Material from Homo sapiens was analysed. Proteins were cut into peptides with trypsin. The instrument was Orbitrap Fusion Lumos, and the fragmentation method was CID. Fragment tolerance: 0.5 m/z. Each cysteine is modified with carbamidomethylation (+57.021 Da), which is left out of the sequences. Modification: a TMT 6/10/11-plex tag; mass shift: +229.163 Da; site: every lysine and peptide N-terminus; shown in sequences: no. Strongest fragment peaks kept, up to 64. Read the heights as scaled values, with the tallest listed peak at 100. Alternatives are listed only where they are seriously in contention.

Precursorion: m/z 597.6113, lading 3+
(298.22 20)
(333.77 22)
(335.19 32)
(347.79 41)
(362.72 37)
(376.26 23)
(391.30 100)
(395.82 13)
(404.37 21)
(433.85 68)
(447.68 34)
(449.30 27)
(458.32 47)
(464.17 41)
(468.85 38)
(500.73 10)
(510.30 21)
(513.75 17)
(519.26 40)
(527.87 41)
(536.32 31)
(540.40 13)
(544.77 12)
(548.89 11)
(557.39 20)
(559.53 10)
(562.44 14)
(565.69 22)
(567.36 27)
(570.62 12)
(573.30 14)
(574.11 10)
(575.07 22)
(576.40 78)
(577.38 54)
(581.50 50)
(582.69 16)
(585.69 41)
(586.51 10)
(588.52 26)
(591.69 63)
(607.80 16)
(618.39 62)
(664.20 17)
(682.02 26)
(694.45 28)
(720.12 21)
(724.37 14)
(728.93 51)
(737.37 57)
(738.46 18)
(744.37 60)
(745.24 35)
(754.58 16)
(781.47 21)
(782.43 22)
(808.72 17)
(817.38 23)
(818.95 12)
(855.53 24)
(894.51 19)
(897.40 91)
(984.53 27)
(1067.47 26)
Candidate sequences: {"LDHEGICCIECR": "near certain, 99%"}
Modified residues: only the fixed ones | Formula: C69[13C]4H120N21[15N]O24S3 | Theoretical neutral mass: 1789.8113 Da | Matched intensity: 40% | Bond coverage: 9 of 11 | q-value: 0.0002 | From protein: Leukocyte cell-derived chemotaxin 1 (CNMD, O75829) | Residues: 276-287 | Neutral mass: 1789.812 Da | Order taken from the database: L1-D2, C11-R12
Marked peaks:
- 391.30: b5++
- 897.40: y6+
- 591.69: parent-H2O+++
- 737.37: y5+
- 728.93: b10++
- 458.32: b2+
- 464.17: y3+
- 527.87: b7++
- 362.72: b4++
- 447.68: b6++
- 335.19: y2+
- 567.36: a3+
- 449.30: y6++
- 1067.47: y8+
- 781.47: b5+
- 298.22: b3++
- 894.51: b6+
- 738.46: y5+ isotope
- 607.80: b8++
- 724.37: b4+